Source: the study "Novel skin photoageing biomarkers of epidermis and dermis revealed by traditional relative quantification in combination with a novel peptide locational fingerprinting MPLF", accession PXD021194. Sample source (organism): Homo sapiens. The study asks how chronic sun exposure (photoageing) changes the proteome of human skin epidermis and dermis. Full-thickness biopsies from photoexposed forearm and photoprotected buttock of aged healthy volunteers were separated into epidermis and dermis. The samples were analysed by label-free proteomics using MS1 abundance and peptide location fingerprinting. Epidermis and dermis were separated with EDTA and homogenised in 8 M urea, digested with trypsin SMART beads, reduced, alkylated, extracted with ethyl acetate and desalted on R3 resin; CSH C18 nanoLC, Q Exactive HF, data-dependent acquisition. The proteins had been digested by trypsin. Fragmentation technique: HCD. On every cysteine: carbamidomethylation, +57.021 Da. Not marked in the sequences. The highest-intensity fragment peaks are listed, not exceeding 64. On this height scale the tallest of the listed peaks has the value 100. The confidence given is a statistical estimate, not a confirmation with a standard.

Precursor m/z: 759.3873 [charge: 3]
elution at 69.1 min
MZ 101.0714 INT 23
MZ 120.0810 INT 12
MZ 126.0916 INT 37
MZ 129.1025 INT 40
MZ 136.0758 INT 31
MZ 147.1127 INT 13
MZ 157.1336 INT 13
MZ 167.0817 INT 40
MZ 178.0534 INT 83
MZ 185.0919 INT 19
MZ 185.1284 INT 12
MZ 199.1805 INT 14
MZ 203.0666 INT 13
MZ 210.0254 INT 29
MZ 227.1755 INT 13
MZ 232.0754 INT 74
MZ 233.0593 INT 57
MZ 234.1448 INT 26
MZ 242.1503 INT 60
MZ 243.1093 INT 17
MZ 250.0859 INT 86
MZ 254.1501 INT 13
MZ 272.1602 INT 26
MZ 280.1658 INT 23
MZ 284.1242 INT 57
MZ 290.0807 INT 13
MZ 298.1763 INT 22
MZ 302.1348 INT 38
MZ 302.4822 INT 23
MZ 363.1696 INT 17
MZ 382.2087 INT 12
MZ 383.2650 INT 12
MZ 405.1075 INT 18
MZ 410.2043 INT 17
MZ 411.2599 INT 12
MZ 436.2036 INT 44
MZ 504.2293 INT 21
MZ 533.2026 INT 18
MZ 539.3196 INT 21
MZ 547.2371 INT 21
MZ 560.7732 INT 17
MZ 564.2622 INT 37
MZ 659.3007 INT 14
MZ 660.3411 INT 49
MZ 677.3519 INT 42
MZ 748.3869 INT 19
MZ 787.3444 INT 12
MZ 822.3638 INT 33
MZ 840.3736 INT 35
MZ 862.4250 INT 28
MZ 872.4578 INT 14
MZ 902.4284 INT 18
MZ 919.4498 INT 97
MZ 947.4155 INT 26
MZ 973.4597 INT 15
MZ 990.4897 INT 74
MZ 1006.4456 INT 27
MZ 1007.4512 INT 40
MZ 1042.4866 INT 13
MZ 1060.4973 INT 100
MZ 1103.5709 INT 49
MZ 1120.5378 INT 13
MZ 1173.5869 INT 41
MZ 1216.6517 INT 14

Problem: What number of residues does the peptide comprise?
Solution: Residue count: 21.

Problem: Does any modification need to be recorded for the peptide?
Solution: Negative.

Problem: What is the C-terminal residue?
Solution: K (lysine).

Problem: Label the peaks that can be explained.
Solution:
101.0714,immonium Q
129.1025,y1-H2O+
147.1127,y1+
203.0666,b2+
234.1448,y2+
242.1503,internal LAG
243.1093,internal AGN
284.1242,b3-H2O+
302.1348,b3+
405.1075,internal CED
436.2036,y4+
533.2026,internal CEDK
547.2371,y5-NH3+
564.2622,y5+
677.3519,y6+
748.3869,y7+
862.4250,y8+
902.4284,y9-NH3+
919.4498,y9+
947.4155,b8+
973.4597,y10-NH3+
990.4897,y10+
1042.4866,b9-H2O+
1060.4973,b9+
1103.5709,y11+
1173.5869,b10+
1216.6517,y12+

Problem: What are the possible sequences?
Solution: DSVICEDKLILAGNALQSDSK
Posterior probability: 0.99

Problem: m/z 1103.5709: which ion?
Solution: The identity of the m/z 1103.5709 peak is y11+: the last 11 residues (LAGNALQSDSK), charge 1+.

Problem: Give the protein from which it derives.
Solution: Dystonin (DST, Q03001), residues 396 to 416.

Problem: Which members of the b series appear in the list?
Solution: b2, b3, b8, b9 and b10.

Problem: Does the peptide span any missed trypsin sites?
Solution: 1, on the C-terminal side of K8.